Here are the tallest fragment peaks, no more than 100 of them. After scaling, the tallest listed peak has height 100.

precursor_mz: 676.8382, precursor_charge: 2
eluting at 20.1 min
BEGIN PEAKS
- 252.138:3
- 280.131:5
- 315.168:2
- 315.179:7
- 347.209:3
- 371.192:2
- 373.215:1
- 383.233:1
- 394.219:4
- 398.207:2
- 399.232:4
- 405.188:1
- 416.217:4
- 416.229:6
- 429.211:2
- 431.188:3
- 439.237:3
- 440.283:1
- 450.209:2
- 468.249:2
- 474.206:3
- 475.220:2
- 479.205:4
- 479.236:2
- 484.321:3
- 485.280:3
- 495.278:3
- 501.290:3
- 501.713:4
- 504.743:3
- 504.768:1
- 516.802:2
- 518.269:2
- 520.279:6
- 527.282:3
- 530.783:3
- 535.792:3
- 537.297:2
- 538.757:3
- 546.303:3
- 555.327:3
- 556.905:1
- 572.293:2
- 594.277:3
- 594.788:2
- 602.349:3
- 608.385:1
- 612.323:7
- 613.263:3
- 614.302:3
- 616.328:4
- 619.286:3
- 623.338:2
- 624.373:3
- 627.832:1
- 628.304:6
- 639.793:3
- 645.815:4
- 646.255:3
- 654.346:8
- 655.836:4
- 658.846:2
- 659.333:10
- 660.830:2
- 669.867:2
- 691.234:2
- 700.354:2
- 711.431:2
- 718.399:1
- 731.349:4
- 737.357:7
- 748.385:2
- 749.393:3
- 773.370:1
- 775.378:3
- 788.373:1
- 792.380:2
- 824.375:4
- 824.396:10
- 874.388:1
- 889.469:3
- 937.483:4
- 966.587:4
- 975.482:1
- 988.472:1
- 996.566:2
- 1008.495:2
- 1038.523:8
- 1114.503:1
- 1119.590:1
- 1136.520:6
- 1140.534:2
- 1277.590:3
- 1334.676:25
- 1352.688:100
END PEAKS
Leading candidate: EK(cam)TLSDQFEAK
Certainty: 0.40
Alternatives: n/a
Observed mass: 1351.662 Da
Fragment matches:
mz,ion
315.168,b2+
398.207,b3-H2O+
416.217,b3+
594.788,b10-H2O++
612.323,y10++
616.328,b5+
731.349,b6+
737.357,y6+
824.375,y7+
937.483,y8+
988.472,b8-H2O+
1038.523,y9+

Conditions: The origin of the sample is Arabidopsis thaliana. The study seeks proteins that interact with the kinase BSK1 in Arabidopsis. Enzymatic digestion was performed using trypsin. Which instrument and fragmentation? timsTOF Pro and CID.